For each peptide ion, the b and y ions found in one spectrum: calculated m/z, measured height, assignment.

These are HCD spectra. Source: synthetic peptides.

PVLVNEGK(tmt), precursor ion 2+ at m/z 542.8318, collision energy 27
197.13	45	b2
310.21	70	b3
338.70	17	y4²⁺
376.28	63	y1
409.28	27	b4
433.30	75	y2
444.77	21	y6²⁺
562.34	22	y3
652.37	14	b6
676.38	100	y4
775.45	52	y5
888.54	36	y6

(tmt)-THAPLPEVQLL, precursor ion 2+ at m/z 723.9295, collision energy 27
132.10	1	y1
245.19	3	y2
373.24	4	y3
375.23	3	b5²⁺
423.76	1	b6²⁺
468.28	2	b2
472.31	1	y4
488.28	17	b7²⁺
537.81	26	b8²⁺
539.31	10	b3
601.84	100	b9²⁺
636.37	2	b4
658.38	38	b10²⁺
698.41	8	y6
749.45	23	b5
908.55	2	y8
975.55	4	b7
1074.61	7	b8
1202.67	2	b9

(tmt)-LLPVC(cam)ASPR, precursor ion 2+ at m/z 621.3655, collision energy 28
175.12	9	y1
272.17	11	y2
343.25	82	b1
359.20	4	y3
393.70	3	y7²⁺
430.24	4	y4
450.24	2	y8²⁺
456.34	100	b2
553.39	2	b3
590.27	4	y5
652.46	12	b4
689.34	2	y6
786.39	76	y7
812.49	4	b5
883.53	7	b6
899.48	33	y8
970.56	19	b7
1067.61	2	b8

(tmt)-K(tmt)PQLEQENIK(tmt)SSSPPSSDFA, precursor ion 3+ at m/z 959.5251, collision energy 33
237.12	22	y2
294.22	13	b1²⁺
406.77	9	b3²⁺
439.18	1	y4
463.32	8	b4²⁺
527.84	22	b5²⁺
587.43	60	b1
591.87	15	b6²⁺
623.27	13	y6
656.39	19	b7²⁺
713.41	24	b8²⁺
720.32	100	y7
769.95	7	b9²⁺
812.54	3	b3
925.62	2	b4
948.58	18	b10²⁺
992.10	9	b11²⁺
1035.61	16	b12²⁺
1054.67	5	b5
1079.13	35	b13²⁺
1311.77	2	b7
1320.73	4	b18²⁺
1338.67	3	y11
1425.81	2	b8
1538.89	1	b9

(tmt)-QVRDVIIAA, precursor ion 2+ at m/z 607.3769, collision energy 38
161.09	23	y2
274.18	4	y3
358.23	9	b1
364.72	79	b4²⁺
414.25	47	b5²⁺
457.30	27	b2
470.79	100	b6²⁺
527.33	86	b7²⁺
562.85	50	b8²⁺
613.40	1	b3
728.43	4	b4
757.46	2	y7
827.49	8	b5
856.53	4	y8
940.58	20	b6
1053.66	6	b7

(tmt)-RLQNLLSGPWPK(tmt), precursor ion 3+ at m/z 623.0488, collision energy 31
237.17	6	y2²⁺
376.28	17	y1
378.73	6	y4²⁺
427.77	17	b5²⁺
473.33	100	y2
484.32	17	b6²⁺
527.83	11	b7²⁺
556.34	17	b8²⁺
604.87	6	b9²⁺
659.41	6	y3
697.91	6	b10²⁺
756.46	6	y4
813.48	6	y5
900.51	11	y6
1111.68	11	b8

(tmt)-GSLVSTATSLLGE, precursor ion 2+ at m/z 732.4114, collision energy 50
148.06	6	y1
205.08	7	y2
287.19	5	b1
374.22	26	b2
487.31	100	b3
586.38	52	b4
673.41	29	b5
774.46	13	b6
845.49	6	b7
946.54	2	b8

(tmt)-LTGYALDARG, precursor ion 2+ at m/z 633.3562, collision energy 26
303.18	100	y3
343.25	8	b1
444.30	3	b2
501.32	2	b3
595.84	6	b9²⁺
664.39	3	b4
735.42	4	b5
822.41	2	y8
848.51	2	b6
923.46	5	y9
963.53	38	b7
1034.57	1	b8

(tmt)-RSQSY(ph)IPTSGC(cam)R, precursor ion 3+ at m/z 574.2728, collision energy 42
175.12	32	y1
193.64	8	b1²⁺
237.16	7	b2²⁺
301.18	16	b3²⁺
335.15	3	y2
339.16	11	y6²⁺
344.70	56	b4²⁺
386.27	6	b1
392.17	10	y3
466.22	56	b5²⁺
473.30	6	b2
479.20	27	y4
522.76	20	b6²⁺
580.25	34	y5
601.36	4	b3
677.30	100	y6
688.39	6	b4
773.85	2	b11²⁺
790.39	8	y7
931.42	5	b5
1033.42	2	y8
1044.51	3	b6

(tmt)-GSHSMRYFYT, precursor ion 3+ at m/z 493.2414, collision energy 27
120.07	20	y1
256.14	10	b3²⁺
283.13	6	y2
299.66	5	b4²⁺
374.22	4	b2
443.23	8	b6²⁺
511.28	5	b3
524.76	12	b7²⁺
598.30	100	b8²⁺
679.83	62	b9²⁺
749.36	2	y5
880.40	5	y6
967.43	12	y7